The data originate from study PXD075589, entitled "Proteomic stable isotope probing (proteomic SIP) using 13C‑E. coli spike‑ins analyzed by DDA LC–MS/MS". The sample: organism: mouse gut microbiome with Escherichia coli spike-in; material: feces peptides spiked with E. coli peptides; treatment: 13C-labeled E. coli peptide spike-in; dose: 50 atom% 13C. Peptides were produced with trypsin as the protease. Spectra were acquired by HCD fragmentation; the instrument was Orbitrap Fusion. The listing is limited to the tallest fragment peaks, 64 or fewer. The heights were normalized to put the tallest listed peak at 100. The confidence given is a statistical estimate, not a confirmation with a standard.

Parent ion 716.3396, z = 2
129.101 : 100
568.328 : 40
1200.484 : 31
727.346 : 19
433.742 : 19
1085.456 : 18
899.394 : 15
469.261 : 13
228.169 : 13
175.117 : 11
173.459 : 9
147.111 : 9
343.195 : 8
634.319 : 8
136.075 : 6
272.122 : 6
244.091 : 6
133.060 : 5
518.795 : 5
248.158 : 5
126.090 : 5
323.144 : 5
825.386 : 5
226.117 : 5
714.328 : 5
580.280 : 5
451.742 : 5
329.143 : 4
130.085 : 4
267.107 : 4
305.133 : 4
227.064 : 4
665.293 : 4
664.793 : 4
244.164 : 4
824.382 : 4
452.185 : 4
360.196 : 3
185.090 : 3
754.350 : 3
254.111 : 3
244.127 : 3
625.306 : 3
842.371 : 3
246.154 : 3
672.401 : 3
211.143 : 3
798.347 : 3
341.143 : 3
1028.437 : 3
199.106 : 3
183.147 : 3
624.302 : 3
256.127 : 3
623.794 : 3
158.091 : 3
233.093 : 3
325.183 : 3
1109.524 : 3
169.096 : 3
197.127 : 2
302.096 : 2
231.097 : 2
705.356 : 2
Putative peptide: NAHEQFAPASMTK (confidence 90%)
Modified residues: none | Formula: C61H94N18O20S | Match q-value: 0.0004 | Measured neutral mass: 1430.665 Da | Residues the ladder does not order: N1-A2, Q5-F6, P8-M11
Fragment matches:
129.101	y1-H2O
130.085	y1-NH3
147.111	y1
158.091	a2
248.158	y2
305.133	b3-H2O
323.144	b3
452.185	b4
623.794	y11^2
634.319	y6
705.356	y7
798.347	b7
1109.524	y10